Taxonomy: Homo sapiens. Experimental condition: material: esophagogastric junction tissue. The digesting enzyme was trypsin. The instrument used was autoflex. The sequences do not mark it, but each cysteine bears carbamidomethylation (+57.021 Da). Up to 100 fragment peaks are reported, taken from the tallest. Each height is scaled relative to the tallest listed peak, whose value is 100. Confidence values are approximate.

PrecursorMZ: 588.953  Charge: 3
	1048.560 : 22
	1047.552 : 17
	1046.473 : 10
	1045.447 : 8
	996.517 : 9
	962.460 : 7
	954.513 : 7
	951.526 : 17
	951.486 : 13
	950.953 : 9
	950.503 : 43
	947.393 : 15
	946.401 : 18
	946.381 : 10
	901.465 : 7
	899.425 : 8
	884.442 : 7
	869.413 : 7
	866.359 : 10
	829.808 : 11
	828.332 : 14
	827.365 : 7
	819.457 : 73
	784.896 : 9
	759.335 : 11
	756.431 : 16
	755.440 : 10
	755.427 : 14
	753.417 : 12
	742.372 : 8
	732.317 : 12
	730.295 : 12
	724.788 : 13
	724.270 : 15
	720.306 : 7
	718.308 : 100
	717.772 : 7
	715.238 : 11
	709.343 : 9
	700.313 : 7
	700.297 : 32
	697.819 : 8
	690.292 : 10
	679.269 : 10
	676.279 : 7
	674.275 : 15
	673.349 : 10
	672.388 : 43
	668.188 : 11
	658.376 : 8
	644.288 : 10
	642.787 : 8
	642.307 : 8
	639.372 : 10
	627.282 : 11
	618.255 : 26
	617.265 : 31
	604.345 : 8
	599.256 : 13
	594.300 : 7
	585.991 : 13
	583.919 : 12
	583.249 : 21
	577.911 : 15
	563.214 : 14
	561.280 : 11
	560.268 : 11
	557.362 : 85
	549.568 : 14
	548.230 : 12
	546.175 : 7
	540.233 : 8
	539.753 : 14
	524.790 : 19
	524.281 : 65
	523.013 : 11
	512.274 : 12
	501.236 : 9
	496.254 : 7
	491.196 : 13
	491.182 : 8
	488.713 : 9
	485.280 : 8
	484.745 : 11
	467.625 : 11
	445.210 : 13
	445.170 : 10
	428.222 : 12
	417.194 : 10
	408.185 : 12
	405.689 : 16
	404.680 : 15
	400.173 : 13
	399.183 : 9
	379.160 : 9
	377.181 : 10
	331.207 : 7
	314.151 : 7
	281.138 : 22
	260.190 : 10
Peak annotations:
| m/z | ion |
|---|---|
| 557.362 | y5 |
| 672.388 | y6 |
| 819.457 | y7 |
| 950.503 | y8 |
| 1047.552 | y9 |
| 524.281 | y9++ |
| 617.265 | b5 |
| 718.308 | b6 |
| 408.185 | b7++ |
| 946.401 | b8 |
| 599.256 | b5-H2O |
| 700.297 | b6-H2O |
| 399.183 | b7-H2O++ |
| 491.196 | internal PMFD |
| 540.233 | internal PDETP |
| 1048.560 | y9 13C |
Ranked matches: {"M[+15.9949]KPDETPMFDPSLLK": "highly likely, 90%"}
Elemental formula: C78H125N17O25S2
Theoretical neutral mass: 1763.8474 Da
Matched intensity: 39%
Bonds covered: 6 of 14
Source protein: Glucosamine 6-phosphate N-acetyltransferase (GNPNAT1, Q96EK6)
Position in protein: 1-15
Neutral mass: 1763.837 Da
Stretches of unproven order: M1-E5, P11-K15